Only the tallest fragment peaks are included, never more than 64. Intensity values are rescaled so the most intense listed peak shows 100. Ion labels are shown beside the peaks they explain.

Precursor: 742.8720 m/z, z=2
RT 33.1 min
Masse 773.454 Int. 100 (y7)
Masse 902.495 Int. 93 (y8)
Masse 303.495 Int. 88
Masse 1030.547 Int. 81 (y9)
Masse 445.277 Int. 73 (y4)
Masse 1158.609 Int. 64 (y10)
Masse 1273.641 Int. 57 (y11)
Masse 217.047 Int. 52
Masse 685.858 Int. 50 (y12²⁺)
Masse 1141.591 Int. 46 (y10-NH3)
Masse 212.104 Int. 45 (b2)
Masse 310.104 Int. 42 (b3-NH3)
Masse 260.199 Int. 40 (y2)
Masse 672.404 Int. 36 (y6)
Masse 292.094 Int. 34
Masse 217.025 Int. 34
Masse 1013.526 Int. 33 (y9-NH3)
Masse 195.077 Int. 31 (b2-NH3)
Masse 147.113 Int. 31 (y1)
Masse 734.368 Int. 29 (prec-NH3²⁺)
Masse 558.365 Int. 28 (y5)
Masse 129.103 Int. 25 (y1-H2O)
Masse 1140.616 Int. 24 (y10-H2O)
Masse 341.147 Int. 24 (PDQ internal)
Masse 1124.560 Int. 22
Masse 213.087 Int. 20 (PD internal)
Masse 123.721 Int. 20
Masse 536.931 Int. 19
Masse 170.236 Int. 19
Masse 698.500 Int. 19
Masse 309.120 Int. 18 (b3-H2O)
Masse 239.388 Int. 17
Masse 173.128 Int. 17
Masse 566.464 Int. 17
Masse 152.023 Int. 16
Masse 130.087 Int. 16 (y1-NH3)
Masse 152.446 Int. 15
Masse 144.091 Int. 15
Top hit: NPDQQETNLGQIK - high, 99%
PTMs: none
Formula: C61H101N19O24
Matched intensity: 71%
Bonds covered: 11 of 12
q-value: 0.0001
Measured neutral mass: 1483.729 Da
Residues the ladder does not order: G10-Q11

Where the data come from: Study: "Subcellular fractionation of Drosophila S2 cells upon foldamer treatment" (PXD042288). Sample origin: Drosophila melanogaster. Conditions of this sample: material: cultured cells; medium: Schneider's Drosophila medium; time: 48 h. Proteolysis was carried out with trypsin. Fragmentation by HCD; spectra measured on Q Exactive HF.